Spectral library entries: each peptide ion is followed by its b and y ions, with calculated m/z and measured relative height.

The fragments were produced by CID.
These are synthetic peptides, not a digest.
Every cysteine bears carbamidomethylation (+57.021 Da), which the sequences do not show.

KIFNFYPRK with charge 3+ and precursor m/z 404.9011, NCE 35
147.113 2% "y1"
152.111 1% "y2^2"
195.131 1% "b3^2"
200.637 9% "y3^2"
242.186 1% "b2"
282.169 7% "y4^2"
303.214 3% "y2"
325.687 1% "b5^2"
355.703 4% "y5^2"
400.267 100% "y3"
407.218 1% "b6^2"
412.724 3% "y6^2"
455.745 1% "b7^2"
486.259 53% "y7^2"
503.298 7% "b4"
533.795 7% "b8^2"
542.801 72% "y8^2"
563.330 15% "y4"
650.366 40% "b5"
710.398 2% "y5"
813.429 1% "b6"
824.441 2% "y6"
971.510 1% "y7"

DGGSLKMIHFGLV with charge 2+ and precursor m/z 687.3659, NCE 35
230.077 1% "b3"
231.170 2% "y2"
288.192 1% "y3"
317.109 2% "b4"
343.205 1% "y6^2"
345.168 1% "b7^2"
408.725 1% "y7^2"
430.193 4% "b5"
435.260 9% "y4"
470.239 25% "b9^2"
529.315 5% "y9^2"
543.774 24% "b10^2"
558.288 6% "b6"
572.284 64% "b11^2"
572.319 64% "y5"
572.831 37% "y10^2"
601.342 6% "y11^2"
628.826 100% "b12^2"
629.852 49% "y12^2"
689.329 1% "b7"
802.413 20% "b8"
816.444 13% "y7"
939.472 38% "b9"
944.539 11% "y8"
1057.623 4% "y9"
1086.540 4% "b10"
1143.562 2% "b11"
1144.655 3% "y10"
1201.676 1% "y11"
1256.646 1% "b12"
1258.698 1% "y12"

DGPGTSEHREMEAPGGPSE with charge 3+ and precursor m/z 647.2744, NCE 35
235.092 2% "y2"
270.108 1% "b3"
327.130 1% "b4"
332.145 8% "y3"
389.167 3% "y4"
391.159 1% "b8^2"
428.178 1% "b5"
446.188 1% "y5"
469.210 1% "b9^2"
515.210 1% "b6"
533.731 2% "b10^2"
543.241 21% "y6"
580.256 1% "y11^2"
599.251 3% "b11^2"
614.278 7% "y7"
648.786 1% "y12^2"
663.773 5% "b12^2"
699.291 67% "b13^2"
713.307 1% "y13^2"
743.321 2% "y8"
747.818 8% "b14^2"
756.823 2% "y14^2"
776.328 20% "b15^2"
781.311 1% "b8"
804.839 100% "b16^2"
807.347 3% "y15^2"
835.857 1% "y16^2"
853.365 7% "b17^2"
874.361 1% "y9"
884.384 2% "y17^2"
896.881 61% "b18^2"
912.894 1% "y18^2"
937.412 1% "b9"
1003.404 1% "y10"
1066.455 1% "b10"
1159.505 1% "y11"
1197.495 1% "b11"
1296.564 1% "y12"
1326.538 1% "b12"
1397.575 1% "b13"

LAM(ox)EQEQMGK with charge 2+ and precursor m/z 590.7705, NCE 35
185.128 3% "b2"
204.134 9% "y2"
332.164 4% "b3"
335.175 10% "y3"
425.192 2% "y7^2"
461.206 8% "b4"
463.233 14% "y4"
498.710 100% "y8^2"
534.228 25% "y9^2"
718.308 6% "b6"
720.334 11% "y6"
846.366 5% "b7"
849.377 14% "y7"
977.407 14% "b8"
996.412 22% "y8"
1034.428 8% "b9"
1067.450 5% "y9"

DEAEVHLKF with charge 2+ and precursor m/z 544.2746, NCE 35
166.086 7% "y1"
245.077 9% "b2"
294.181 7% "y2"
316.114 3% "b3"
322.200 2% "y5^2"
341.146 1% "b6^2"
397.688 2% "b7^2"
407.265 5% "y3"
422.240 9% "y7^2"
445.157 9% "b4"
461.735 100% "b8^2"
486.761 10% "y8^2"
544.225 1% "b5"
643.393 6% "y5"
681.284 5% "b6"
772.435 4% "y6"
794.368 8% "b7"
843.472 8% "y7"
922.463 9% "b8"
972.515 1% "y8"

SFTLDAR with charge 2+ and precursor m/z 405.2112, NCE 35
175.119 1% "y1"
235.108 42% "b2"
246.156 9% "y2"
288.161 3% "y5^2"
336.155 11% "b3"
361.183 8% "y3"
449.239 3% "b4"
474.267 16% "y4"
564.266 4% "b5"
575.315 100% "y5"
635.304 1% "b6"
722.383 1% "y6"

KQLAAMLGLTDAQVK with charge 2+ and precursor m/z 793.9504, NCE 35
246.181 3% "y2"
257.161 3% "b2"
370.245 7% "b3"
374.240 4% "y3"
378.725 1% "b7^2"
407.236 1% "b8^2"
416.232 1% "y8^2"
441.282 10% "b4"
445.277 36% "y4"
463.778 1% "b9^2"
472.774 1% "y9^2"
512.319 20% "b5"
514.302 2% "b10^2"
538.294 1% "y10^2"
560.304 13% "y5"
571.816 2% "b11^2"
573.813 1% "y11^2"
607.334 3% "b12^2"
609.332 5% "y12^2"
643.360 23% "b6"
661.352 27% "y6"
665.874 3% "y13^2"
671.363 6% "b13^2"
720.898 29% "b14^2"
729.903 13% "y14^2"
756.444 51% "b7"
774.436 20% "y7"
813.465 11% "b8"
831.457 100% "y8"
926.549 20% "b9"
944.541 54% "y9"
1027.597 7% "b10"
1075.582 40% "y10"
1142.624 31% "b11"
1146.619 38% "y11"
1213.661 6% "b12"
1217.656 30% "y12"
1330.740 32% "y13"
1341.719 12% "b13"
1440.788 9% "b14"
1458.798 11% "y14"

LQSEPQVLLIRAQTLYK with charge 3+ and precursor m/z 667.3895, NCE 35
212.134 1% "y3^2"
242.150 11% "b2"
262.658 1% "y4^2"
310.176 1% "y2"
329.182 1% "b3"
362.205 1% "y6^2"
423.260 1% "y3"
440.256 3% "y7^2"
458.225 2% "b4"
496.798 1% "y8^2"
524.308 1% "y4"
553.340 2% "y9^2"
555.277 1% "b5"
609.882 3% "y10^2"
639.382 2% "b11^2"
652.366 1% "y5"
659.416 1% "y11^2"
674.901 1% "b12^2"
723.404 1% "y6"
723.446 1% "y12^2"
738.930 1% "b13^2"
771.972 47% "y13^2"
782.404 1% "b7"
789.454 1% "b14^2"
836.493 23% "y14^2"
880.009 100% "y15^2"
895.488 1% "b8"
944.039 4% "y16^2"
992.589 1% "y8"
1008.572 1% "b9"
1105.673 1% "y9"
1121.656 1% "b10"
1218.757 1% "y10"
1277.758 1% "b11"
1317.825 1% "y11"

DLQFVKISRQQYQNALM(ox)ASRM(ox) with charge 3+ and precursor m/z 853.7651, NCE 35
314.133 2% "y5^2"
322.154 1% "y2"
357.177 20% "b3"
366.208 2% "b6^2"
406.194 1% "y7^2"
409.186 3% "y3"
463.215 3% "y8^2"
466.266 1% "b8^2"
480.223 8% "y4"
504.245 29% "b4"
527.244 22% "y9^2"
544.317 36% "b9^2"
603.314 16% "b5"
608.346 4% "b10^2"
608.776 4% "y10^2"
627.259 12% "y5"
672.375 6% "b11^2"
672.805 6% "y11^2"
731.409 7% "b6"
740.343 22% "y6"
753.907 12% "b12^2"
811.380 100% "y7"
817.936 26% "b13^2"
844.493 30% "b7"
858.401 2% "y14^2"
874.958 13% "b14^2"
910.476 19% "b15^2"
914.943 64% "y15^2"
925.423 15% "y8"
931.525 4% "b8"
967.018 8% "b16^2"
978.991 81% "y16^2"
1028.525 54% "y17^2"
1040.536 4% "b17^2"
1053.482 12% "y9"
1076.054 4% "b18^2"
1087.626 5% "b9"
1102.059 28% "y18^2"
1119.570 4% "b19^2"
1166.089 7% "y19^2"
1197.621 6% "b20^2"
1215.684 3% "b10"
1216.545 9% "y10"
1222.630 1% "y20^2"
1343.743 2% "b11"
1344.604 2% "y11"
1472.662 1% "y12"
1506.806 2% "b12"
1634.865 1% "b13"
1748.908 1% "b14"
1819.945 1% "b15"

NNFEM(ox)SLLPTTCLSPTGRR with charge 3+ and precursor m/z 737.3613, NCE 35
229.093 3% "b2"
245.148 1% "y4^2"
293.675 1% "y5^2"
331.220 1% "y2"
337.191 1% "y6^2"
376.162 10% "b3"
388.242 1% "y3"
393.733 1% "y7^2"
473.748 2% "y8^2"
489.289 2% "y4"
505.204 5% "b4"
524.272 2% "y9^2"
586.342 2% "y5"
623.322 50% "y11^2"
652.240 5% "b5"
673.374 4% "y6"
679.864 42% "y12^2"
736.406 1% "y13^2"
739.272 1% "b6"
779.922 36% "y14^2"
786.458 1% "y7"
852.356 4% "b7"
853.440 47% "y15^2"
917.961 100% "y16^2"
946.489 2% "y8"
965.440 4% "b8"
1018.482 2% "b18^2"
1047.536 1% "y9"
1163.540 1% "b10"
1245.637 1% "y11"
1424.618 1% "b12"
1537.703 1% "b13"

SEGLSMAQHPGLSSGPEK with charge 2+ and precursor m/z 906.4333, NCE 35
274.103 3% "b3"
276.155 1% "y2"
373.208 2% "y3"
387.187 2% "b4"
430.230 6% "y4"
436.230 1% "y9^2"
471.211 1% "b9^2"
474.219 3% "b5"
517.262 18% "y5"
548.248 1% "b11^2"
604.294 13% "y6"
604.307 13% "y12^2"
605.260 6% "b6"
648.306 1% "b13^2"
669.827 4% "y13^2"
676.297 5% "b7"
713.343 18% "y14^2"
717.378 6% "y7"
720.333 1% "b15^2"
769.885 9% "y15^2"
774.399 13% "y8"
804.356 5% "b8"
833.380 3% "b17^2"
871.452 100% "y9"
941.415 41% "b9"
1008.511 32% "y10"
1038.467 3% "b10"
1095.489 8% "b11"
1136.569 9% "y11"
1207.607 24% "y12"
1208.573 21% "b12"
1295.605 5% "b13"
1338.647 8% "y13"
1382.637 1% "b14"
1425.679 7% "y14"
1439.658 3% "b15"
1536.711 1% "b16"
1595.785 1% "y16"
1665.754 3% "b17"

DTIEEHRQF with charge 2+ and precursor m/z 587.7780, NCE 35
166.086 1% "y1"
217.082 7% "b2"
294.145 17% "y2"
294.156 17% "y4^2"
330.166 5% "b3"
358.677 3% "y5^2"
363.159 1% "b6^2"
423.199 19% "y6^2"
441.209 16% "b7^2"
450.246 61% "y3"
459.209 10% "b4"
479.741 70% "y7^2"
505.239 94% "b8^2"
530.265 100% "y8^2"
587.305 1% "y4"
588.251 1% "b5"
716.347 70% "y5"
725.310 20% "b6"
845.390 83% "y6"
881.411 24% "b7"
958.474 12% "y7"
1009.470 1% "b8"

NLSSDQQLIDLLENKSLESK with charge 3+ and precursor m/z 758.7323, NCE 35
228.134 12% "b2"
234.145 2% "y2"
282.155 1% "y5^2"
315.166 6% "b3"
363.187 1% "y3"
403.224 1% "y7^2"
467.746 1% "y8^2"
517.225 1% "b5"
563.304 2% "y5"
638.343 3% "y11^2"
645.284 1% "b6"
691.398 1% "y6"
751.427 3% "y13^2"
773.342 1% "b7"
805.441 1% "y7"
856.447 2% "b15^2"
886.427 1% "b8"
899.963 1% "b16^2"
934.484 2% "y8"
956.505 2% "b17^2"
980.515 100% "y17^2"
999.511 3% "b9"
1021.026 2% "b18^2"
1047.568 1% "y9"
1064.542 1% "b19^2"
1080.573 1% "y19^2"
1114.537 1% "b10"
1160.652 1% "y10"
1275.679 1% "y11"
1388.763 1% "y12"
1469.748 1% "b13"
1583.791 1% "b14"